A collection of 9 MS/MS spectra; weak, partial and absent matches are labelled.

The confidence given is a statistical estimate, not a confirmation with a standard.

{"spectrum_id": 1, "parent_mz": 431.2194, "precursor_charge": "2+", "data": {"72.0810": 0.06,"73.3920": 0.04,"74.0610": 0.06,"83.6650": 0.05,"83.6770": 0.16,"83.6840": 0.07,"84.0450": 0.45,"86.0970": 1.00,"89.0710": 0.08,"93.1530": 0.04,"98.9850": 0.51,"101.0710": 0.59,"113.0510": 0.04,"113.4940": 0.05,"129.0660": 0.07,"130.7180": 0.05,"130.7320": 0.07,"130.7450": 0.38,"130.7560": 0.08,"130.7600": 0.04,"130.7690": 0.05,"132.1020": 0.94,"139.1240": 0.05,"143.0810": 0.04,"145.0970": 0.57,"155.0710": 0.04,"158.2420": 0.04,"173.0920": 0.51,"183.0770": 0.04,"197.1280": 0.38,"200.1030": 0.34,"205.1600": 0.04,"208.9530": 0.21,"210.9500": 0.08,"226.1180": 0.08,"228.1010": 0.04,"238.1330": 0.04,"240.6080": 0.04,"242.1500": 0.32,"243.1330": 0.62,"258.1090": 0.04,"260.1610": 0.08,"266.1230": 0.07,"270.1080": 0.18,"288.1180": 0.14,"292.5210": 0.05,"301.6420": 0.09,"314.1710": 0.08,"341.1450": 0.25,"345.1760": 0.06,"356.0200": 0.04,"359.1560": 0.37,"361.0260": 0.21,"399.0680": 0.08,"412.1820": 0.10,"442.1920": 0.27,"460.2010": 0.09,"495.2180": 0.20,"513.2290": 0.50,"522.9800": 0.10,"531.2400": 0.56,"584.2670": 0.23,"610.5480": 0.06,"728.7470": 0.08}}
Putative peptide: TAADTAAQI
Estimated confidence: 0.98
Lower-ranked matches: none found
Stretches of unproven order: T1-A2, A3-D4
Fragment ions: [(132.1020, "y1+"), (260.1610, "y2+"), (173.0920, "b2+"), (359.1560, "b4+"), (460.2010, "b5+"), (531.2400, "b6+"), (242.1500, "y2-H2O+"), (243.1330, "y2-NH3+"), (314.1710, "y3-NH3+"), (226.1180, "b3-H2O+"), (341.1450, "b4-H2O+"), (442.1920, "b5-H2O+"), (513.2290, "b6-H2O+"), (584.2670, "b7-H2O+"), (74.0610, "a1+"), (145.0970, "a2+"), (143.0810, "int AA"), (200.1030, "int AQ"), (258.1090, "int AAD"), (270.1080, "int ADT-H2O"), (288.1180, "int ADT"), (84.0450, "Q-NH3 immonium"), (86.0970, "L/I immonium"), (101.0710, "Q immonium")]

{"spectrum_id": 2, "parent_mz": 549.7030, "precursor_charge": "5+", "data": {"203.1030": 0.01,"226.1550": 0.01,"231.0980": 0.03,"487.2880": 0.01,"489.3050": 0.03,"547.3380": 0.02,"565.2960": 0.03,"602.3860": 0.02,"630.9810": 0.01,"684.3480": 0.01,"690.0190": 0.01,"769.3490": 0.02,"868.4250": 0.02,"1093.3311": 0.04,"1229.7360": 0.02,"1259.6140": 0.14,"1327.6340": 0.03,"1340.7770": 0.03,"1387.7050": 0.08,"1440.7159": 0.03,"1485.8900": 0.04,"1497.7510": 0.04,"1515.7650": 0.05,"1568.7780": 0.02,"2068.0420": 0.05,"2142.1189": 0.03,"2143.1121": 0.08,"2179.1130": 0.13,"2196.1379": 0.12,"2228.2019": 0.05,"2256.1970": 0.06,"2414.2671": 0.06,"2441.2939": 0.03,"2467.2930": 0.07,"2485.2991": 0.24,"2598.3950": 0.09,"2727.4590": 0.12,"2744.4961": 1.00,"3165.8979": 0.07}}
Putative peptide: HRRDQKWHDKQYKKAHLGTALK
Estimated confidence: 0.90
Lower-ranked matches: none found
From protein: Small ribosomal subunit protein uS12 (RPS23, P62266) | Protein positions: 16-37 | Stretches of unproven order: H1-D4, Q5-D9, Y12-H16, G18-T19
Fragment ions: [(489.3050, "y5+"), (602.3860, "y6+"), (1229.7360, "y11+"), (1485.8900, "y13+"), (565.2960, "b4+"), (1259.6140, "b9+"), (1387.7050, "b10+"), (1515.7650, "b11+"), (2143.1121, "b16+"), (2256.1970, "b17+"), (2414.2671, "b19+"), (2485.2991, "b20+"), (2598.3950, "b21+"), (1340.7770, "y12-NH3+"), (1497.7510, "b11-H2O+"), (2467.2930, "b20-H2O+"), (2228.2019, "a17+"), (2744.4961, "prec+")]

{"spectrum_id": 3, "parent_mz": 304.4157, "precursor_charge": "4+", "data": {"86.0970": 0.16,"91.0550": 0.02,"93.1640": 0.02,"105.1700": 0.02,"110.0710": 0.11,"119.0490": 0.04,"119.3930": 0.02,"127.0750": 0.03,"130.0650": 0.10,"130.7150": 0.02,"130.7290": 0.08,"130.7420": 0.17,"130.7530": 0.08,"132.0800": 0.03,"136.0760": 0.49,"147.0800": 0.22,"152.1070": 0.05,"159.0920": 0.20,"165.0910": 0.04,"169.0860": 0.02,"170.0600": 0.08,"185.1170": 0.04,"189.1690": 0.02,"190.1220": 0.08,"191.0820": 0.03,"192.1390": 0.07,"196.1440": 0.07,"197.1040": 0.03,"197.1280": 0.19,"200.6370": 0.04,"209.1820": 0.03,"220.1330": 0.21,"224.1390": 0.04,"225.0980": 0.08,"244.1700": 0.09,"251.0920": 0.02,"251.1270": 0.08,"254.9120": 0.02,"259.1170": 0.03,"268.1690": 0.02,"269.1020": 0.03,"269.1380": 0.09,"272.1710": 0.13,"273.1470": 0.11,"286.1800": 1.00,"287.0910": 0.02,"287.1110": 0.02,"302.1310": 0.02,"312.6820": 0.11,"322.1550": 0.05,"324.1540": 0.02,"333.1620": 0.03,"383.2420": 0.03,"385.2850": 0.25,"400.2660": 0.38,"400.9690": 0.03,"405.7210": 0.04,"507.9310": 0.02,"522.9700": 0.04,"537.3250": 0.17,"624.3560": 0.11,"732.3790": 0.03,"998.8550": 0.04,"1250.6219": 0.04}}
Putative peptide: QLYWSHPRK
Estimated confidence: 0.99
Lower-ranked matches: none found
From protein: Small ribosomal subunit protein uS14 (RPS29, P62273) | Protein positions: 5-13 | Stretches of unproven order: Q1-Y3, P7-K9
Fragment ions: [(400.2660, "y3+"), (200.6370, "y3++"), (537.3250, "y4+"), (624.3560, "y5+"), (312.6820, "y5++"), (405.7210, "y6++"), (383.2420, "y3-NH3+"), (224.1390, "b2-H2O+"), (86.0970, "L/I immonium"), (110.0710, "H immonium"), (136.0760, "Y immonium"), (159.0920, "W immonium")]

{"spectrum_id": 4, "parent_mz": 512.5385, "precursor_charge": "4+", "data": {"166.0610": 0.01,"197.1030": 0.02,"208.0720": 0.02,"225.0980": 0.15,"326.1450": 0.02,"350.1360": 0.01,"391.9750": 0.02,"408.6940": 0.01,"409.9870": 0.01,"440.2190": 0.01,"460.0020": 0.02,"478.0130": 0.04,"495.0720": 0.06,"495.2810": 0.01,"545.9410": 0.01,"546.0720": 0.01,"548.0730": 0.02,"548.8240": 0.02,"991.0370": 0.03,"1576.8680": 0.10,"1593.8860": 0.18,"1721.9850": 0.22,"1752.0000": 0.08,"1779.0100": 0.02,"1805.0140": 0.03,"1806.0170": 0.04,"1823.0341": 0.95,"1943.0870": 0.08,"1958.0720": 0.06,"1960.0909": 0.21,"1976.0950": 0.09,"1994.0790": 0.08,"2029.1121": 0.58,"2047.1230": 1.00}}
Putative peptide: SHTKPYVRSKGRKFERA
Estimated confidence: 0.90
Lower-ranked matches: none found
From protein: Large ribosomal subunit protein eL18 (RPL18, Q07020) | Protein positions: 161-177 | Stretches of unproven order: P5-R16
Fragment ions: [(1593.8860, "y13+"), (1721.9850, "y14+"), (1823.0341, "y15+"), (1960.0909, "y16+"), (225.0980, "b2+"), (326.1450, "b3+"), (1958.0720, "b16+"), (1576.8680, "y13-NH3+"), (1805.0140, "y15-H2O+"), (1806.0170, "y15-NH3+"), (197.1030, "a2+"), (2047.1230, "prec+")]

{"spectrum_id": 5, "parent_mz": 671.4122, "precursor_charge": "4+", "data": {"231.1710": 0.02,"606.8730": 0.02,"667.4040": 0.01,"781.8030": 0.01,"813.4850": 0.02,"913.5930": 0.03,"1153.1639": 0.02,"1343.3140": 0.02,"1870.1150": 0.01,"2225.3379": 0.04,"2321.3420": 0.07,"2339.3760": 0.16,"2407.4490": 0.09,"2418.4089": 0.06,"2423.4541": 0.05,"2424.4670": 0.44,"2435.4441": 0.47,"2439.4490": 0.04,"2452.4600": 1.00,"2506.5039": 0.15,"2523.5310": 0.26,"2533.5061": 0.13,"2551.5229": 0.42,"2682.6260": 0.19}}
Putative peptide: SGGKAKKKKWSKGKVRDKLNNLVL
Estimated confidence: 0.90
Lower-ranked matches: none found
From protein: Small ribosomal subunit protein eS25 (RPS25, P62851) | Protein positions: 26-49 | Stretches of unproven order: S1-K9, W10-D17, K18-N20
Fragment ions: [(231.1710, "y2+"), (913.5930, "b9+"), (1870.1150, "b17+"), (2225.3379, "b20+"), (2339.3760, "b21+"), (2452.4600, "b22+"), (2551.5229, "b23+"), (2321.3420, "b21-H2O+"), (2435.4441, "b22-NH3+"), (2533.5061, "b23-H2O+"), (2424.4670, "a22+"), (2523.5310, "a23+"), (2682.6260, "prec+")]

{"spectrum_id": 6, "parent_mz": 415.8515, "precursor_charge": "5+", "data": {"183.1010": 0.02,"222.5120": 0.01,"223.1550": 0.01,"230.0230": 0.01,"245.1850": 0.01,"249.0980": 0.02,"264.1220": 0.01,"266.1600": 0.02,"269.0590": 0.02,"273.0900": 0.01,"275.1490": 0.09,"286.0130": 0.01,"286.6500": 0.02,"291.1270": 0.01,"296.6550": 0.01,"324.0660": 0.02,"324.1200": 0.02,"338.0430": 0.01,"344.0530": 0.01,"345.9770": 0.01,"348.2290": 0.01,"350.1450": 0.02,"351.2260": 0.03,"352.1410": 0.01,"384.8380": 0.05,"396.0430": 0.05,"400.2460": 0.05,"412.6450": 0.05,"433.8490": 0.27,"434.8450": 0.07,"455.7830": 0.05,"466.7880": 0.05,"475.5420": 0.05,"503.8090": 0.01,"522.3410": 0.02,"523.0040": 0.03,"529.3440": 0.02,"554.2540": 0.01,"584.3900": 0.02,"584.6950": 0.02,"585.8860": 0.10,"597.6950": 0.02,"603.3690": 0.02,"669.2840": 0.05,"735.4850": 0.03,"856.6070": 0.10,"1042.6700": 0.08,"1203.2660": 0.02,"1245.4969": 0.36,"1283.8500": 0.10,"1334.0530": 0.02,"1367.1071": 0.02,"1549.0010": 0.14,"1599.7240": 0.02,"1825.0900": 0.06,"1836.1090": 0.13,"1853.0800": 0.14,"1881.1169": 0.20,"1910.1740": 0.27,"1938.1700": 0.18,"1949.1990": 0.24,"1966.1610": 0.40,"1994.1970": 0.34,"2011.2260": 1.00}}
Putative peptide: M[Oxidation]EHIHKLKADKARKKLL
Estimated confidence: 0.85
Lower-ranked matches: other (prob. 0.15)
From protein: Large ribosomal subunit protein eL19 (RPL19, P84098) | Protein positions: 139-155 | Stretches of unproven order: M1-I4, H5-K6, A9-D10, K11-K15
Fragment ions: [(245.1850, "y2+"), (856.6070, "y7+"), (1042.6700, "y9+"), (348.2290, "y9+++"), (585.8860, "y10++"), (1283.8500, "y11+"), (1549.0010, "y13+"), (1910.1740, "y16-H2O+"), (350.1450, "b3-CH4SO+")]

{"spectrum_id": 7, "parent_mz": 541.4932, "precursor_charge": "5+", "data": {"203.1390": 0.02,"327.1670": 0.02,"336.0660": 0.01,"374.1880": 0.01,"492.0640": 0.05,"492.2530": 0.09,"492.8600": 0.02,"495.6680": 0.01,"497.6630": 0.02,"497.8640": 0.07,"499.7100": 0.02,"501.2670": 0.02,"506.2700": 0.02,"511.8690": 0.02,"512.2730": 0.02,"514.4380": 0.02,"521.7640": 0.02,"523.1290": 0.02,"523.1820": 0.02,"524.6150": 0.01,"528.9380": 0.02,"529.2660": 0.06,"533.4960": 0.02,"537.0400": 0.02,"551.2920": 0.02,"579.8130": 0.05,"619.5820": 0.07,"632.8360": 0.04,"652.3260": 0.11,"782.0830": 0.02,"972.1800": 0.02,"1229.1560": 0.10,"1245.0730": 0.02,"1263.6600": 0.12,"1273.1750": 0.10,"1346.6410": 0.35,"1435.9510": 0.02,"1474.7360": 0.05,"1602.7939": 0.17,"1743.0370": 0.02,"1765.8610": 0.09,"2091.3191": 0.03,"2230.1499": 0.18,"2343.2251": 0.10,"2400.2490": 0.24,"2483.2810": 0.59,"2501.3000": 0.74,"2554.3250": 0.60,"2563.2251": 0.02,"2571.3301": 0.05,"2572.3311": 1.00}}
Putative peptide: SHRRDQKWHDKQYKKAHLGTAL
Estimated confidence: 0.90
Lower-ranked matches: none found
From protein: Small ribosomal subunit protein uS12 (RPS23, P62266) | Protein positions: 15-36 | Stretches of unproven order: S1-D5, Q6-D10, K14-H17
Fragment ions: [(203.1390, "y2+"), (652.3260, "b5+"), (1346.6410, "b10+"), (1474.7360, "b11+"), (492.2530, "b11+++"), (1602.7939, "b12+"), (1765.8610, "b13+"), (2230.1499, "b17+"), (2343.2251, "b18+"), (2400.2490, "b19+"), (2501.3000, "b20+"), (2572.3311, "b21+"), (2483.2810, "b20-H2O+"), (2554.3250, "b21-H2O+")]

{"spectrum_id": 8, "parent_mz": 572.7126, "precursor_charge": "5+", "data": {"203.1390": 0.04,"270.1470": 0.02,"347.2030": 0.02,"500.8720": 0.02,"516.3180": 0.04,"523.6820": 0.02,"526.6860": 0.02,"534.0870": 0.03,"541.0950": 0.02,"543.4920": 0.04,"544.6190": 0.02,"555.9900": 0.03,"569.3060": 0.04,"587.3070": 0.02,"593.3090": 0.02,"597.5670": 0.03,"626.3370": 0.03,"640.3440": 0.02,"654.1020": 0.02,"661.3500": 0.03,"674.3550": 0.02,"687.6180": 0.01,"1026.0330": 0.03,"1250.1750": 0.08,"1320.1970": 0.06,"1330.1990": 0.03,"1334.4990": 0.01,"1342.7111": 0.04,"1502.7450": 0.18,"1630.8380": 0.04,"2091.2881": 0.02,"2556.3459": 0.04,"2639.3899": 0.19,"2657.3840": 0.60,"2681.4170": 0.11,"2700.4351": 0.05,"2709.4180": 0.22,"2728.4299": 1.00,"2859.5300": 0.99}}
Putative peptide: RSHRRDQKWHDKQYKKAHLGTAL
Estimated confidence: 0.90
Lower-ranked matches: none found
From protein: Small ribosomal subunit protein uS12 (RPS23, P62266) | Protein positions: 14-36 | Stretches of unproven order: R1-R5, Q7-D11, Q13-L19
Fragment ions: [(203.1390, "y2+"), (347.2030, "b5++"), (270.1470, "b6+++"), (1502.7450, "b11+"), (1630.8380, "b12+"), (1250.1750, "b19++"), (2556.3459, "b20+"), (2657.3840, "b21+"), (2728.4299, "b22+"), (2639.3899, "b21-H2O+"), (1320.1970, "b21-H2O++"), (2700.4351, "a22+"), (569.3060, "prec-NH3^5"), (2859.5300, "prec+")]

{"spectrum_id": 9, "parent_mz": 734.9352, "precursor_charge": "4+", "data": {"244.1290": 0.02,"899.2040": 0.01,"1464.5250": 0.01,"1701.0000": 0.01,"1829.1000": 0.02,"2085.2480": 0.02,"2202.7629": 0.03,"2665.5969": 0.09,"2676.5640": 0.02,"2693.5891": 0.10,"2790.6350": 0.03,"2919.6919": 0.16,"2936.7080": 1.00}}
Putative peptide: SSHKTFRIKRFLAKKQKQNRPIPQ
Estimated confidence: 0.60
Lower-ranked matches: other (prob. 0.40)
Fragment ions: [(244.1290, "y2+"), (1701.0000, "b14+"), (1829.1000, "b15+"), (2085.2480, "b17+"), (2693.5891, "b22+"), (2790.6350, "b23+"), (2676.5640, "b22-NH3+"), (2665.5969, "a22+"), (2936.7080, "prec+")]

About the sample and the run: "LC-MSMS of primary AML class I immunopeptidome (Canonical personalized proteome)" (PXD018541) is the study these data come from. Taxon: Homo sapiens. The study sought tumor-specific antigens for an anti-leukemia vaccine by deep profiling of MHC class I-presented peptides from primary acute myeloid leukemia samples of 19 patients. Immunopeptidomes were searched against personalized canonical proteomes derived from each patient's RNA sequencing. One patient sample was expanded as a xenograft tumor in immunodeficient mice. Was there a digestion step? No, the peptides were measured without protease treatment. The spectra were recorded on Q Exactive HF.